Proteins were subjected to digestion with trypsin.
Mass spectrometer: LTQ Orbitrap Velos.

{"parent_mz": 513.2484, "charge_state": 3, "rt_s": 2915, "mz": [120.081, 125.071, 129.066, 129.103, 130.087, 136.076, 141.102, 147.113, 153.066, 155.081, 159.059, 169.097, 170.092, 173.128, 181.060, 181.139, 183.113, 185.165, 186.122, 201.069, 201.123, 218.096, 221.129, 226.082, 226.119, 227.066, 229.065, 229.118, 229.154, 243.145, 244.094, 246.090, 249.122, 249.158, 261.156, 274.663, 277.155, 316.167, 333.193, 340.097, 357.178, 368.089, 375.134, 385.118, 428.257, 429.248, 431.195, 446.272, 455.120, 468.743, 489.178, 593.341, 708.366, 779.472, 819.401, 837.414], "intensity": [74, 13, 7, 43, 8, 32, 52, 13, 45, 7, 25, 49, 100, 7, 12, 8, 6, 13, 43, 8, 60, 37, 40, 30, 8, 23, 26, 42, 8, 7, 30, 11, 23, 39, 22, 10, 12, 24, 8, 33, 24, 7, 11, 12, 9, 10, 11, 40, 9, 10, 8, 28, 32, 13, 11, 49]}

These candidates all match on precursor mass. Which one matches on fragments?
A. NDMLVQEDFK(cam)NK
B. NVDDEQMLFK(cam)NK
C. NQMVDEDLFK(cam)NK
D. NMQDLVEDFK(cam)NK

D = NMQDLVEDFK(cam)NK.

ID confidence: strong
Fragment assignments:
  120.081 immonium F
  129.103 y1-18
  130.087 y1-17
  147.113 y1
  218.096 a2
  229.065 b2-17
  243.145 y2-18
  246.090 b2
  261.156 y2
  357.178 int(QDL)
  375.134 int(MQD)
  429.248 y3-17
  446.272 y3
  468.743 y7^2
  489.178 b4
  593.341 y4
  708.366 y5
  819.401 y6-18
  837.414 y6